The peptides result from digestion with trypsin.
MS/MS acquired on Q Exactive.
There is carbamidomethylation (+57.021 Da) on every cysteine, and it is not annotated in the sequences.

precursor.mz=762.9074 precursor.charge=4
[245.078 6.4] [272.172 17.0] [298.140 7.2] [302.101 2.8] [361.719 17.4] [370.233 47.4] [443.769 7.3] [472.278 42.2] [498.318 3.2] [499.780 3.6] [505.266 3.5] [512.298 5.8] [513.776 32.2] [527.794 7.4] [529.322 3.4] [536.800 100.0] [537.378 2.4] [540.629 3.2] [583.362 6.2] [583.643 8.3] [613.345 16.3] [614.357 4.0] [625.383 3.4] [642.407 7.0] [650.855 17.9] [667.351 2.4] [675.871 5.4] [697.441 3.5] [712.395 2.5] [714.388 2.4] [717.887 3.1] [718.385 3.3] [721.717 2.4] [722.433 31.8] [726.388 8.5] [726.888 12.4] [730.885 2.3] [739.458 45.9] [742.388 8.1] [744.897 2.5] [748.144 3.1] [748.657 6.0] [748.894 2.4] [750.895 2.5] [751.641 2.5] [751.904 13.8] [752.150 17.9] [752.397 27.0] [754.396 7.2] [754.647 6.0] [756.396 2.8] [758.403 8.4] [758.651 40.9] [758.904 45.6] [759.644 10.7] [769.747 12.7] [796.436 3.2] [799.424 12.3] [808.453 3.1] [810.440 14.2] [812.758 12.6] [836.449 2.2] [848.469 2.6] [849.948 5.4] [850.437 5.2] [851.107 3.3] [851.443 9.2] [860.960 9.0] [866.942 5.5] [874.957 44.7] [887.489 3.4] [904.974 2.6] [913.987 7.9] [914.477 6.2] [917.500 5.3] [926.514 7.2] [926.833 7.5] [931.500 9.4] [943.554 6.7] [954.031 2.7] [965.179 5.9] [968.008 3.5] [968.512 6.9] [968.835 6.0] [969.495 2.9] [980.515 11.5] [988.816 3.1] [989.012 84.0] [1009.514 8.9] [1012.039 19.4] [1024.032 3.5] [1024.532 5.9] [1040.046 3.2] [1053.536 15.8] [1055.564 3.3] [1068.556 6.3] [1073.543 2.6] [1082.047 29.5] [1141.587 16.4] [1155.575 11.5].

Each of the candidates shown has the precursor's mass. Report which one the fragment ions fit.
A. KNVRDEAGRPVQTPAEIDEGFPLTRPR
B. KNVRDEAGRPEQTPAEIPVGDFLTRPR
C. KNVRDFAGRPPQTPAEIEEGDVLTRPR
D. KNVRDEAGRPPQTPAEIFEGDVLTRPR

KNVRDEAGRPVQTPAEIDEGFPLTRPR, option A. The b and y ions that match come to 33 for A, 11 for B, 8 for C and 13 for D.

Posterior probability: 99%
Ion assignments: [(245.08, "internal DE"), (272.17, "y2"), (298.14, "internal PAE"), (302.10, "internal DEG"), (361.72, "y6-NH3(2+)"), (370.23, "y6(2+)"), (443.77, "y7(2+)"), (472.28, "y8(2+)"), (498.32, "b4"), (505.27, "b9-NH3(2+)"), (512.30, "y4-NH3"), (513.78, "b9(2+)"), (527.79, "y9-H2O(2+)"), (529.32, "y4"), (536.80, "y9(2+)"), (540.63, "b15(3+)"), (583.64, "b16(3+)"), (613.35, "b5"), (625.38, "y5-NH3"), (642.41, "y5"), (650.86, "y11(2+)"), (667.35, "b12-NH3(2+)"), (675.87, "b12(2+)"), (714.39, "a6"), (717.89, "b13-NH3(2+)"), (718.39, "b13-NH3(2+) isotope"), (722.43, "y6-NH3"), (726.39, "b13(2+)"), (726.89, "b13(2+) isotope"), (730.89, "y26(4+)"), (739.46, "y6"), (742.39, "b6"), (750.90, "y13(2+)"), (758.40, "prec-H2O(4+)"), (758.65, "prec-NH3(4+)"), (758.90, "prec-NH3(4+) isotope"), (769.75, "y21(3+)"), (799.42, "y14(2+)"), (810.44, "b15(2+)"), (812.76, "y22(3+)"), (849.95, "y15(2+)"), (851.11, "y23(3+)"), (851.44, "y23(3+) isotope"), (874.96, "b16(2+)"), (904.97, "y16-H2O(2+)"), (913.99, "y16(2+)"), (926.51, "y8-NH3"), (931.50, "b17(2+)"), (943.55, "y8"), (989.01, "b18(2+)"), (1009.51, "b9-NH3"), (1012.04, "y18(2+)"), (1053.54, "b19(2+)"), (1055.56, "y9-NH3"), (1073.54, "b20-NH3(2+)"), (1082.05, "b20(2+)"), (1155.58, "b21(2+)")]